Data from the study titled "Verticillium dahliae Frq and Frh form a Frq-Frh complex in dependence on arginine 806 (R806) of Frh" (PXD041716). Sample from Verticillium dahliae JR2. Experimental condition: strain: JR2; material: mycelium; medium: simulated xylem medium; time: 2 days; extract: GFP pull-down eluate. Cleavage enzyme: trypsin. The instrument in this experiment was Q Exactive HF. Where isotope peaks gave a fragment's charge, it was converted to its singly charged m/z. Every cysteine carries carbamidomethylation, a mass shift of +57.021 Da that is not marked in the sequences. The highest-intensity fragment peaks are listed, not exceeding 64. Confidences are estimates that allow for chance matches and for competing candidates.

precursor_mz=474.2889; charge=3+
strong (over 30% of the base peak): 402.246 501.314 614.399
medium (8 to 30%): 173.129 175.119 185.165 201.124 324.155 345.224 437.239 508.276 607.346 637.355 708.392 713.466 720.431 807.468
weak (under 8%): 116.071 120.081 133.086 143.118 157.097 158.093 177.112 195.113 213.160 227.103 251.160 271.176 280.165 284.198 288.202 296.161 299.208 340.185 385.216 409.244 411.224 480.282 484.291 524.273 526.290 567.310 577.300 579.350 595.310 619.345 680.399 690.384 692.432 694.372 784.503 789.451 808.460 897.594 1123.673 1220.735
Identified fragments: 175.12 -> y1+; 288.20 -> y2+; 345.22 -> y3+; 402.25 -> y4+; 501.31 -> y5+; 251.16 -> y5++; 614.40 -> y6+; 713.47 -> y7+; 784.50 -> y8+; 897.59 -> y9+; 1123.67 -> y11+; 1220.74 -> y12+; 201.12 -> b2+; 524.27 -> b5+; 637.36 -> b6+; 708.39 -> b7+; 807.47 -> b8+; 158.09 -> y1-NH3+; 271.18 -> y2-NH3+; 385.22 -> y4-NH3+; 484.29 -> y5-NH3+; 280.17 -> b3-H2O+; 619.35 -> b6-H2O+; 690.38 -> b7-H2O+; 789.45 -> b8-H2O+; 173.13 -> a2+; 680.40 -> a7+; 157.10 -> internal VG; 185.17 -> internal VL-CO; 195.11 -> internal PP; 213.16 -> internal VL; 227.10 -> internal PE; 284.20 -> internal LAV; 324.16 -> internal PPE; 340.19 -> internal PEL; 411.22 -> internal PELA; 437.24 -> internal PPEL; 508.28 -> internal PPELA; 607.35 -> internal PPELAV
Peptide matches:
#1 LSPPELAVLVGGLR (firm, 99%)
PTMs: none
Calculated mass: 1419.8449 Da
Share of listed intensity explained: 89%
Source protein: Catalase-peroxidase (katG, A0AA44WD45)
Residues: 652-665
Observed mass: 1419.845 Da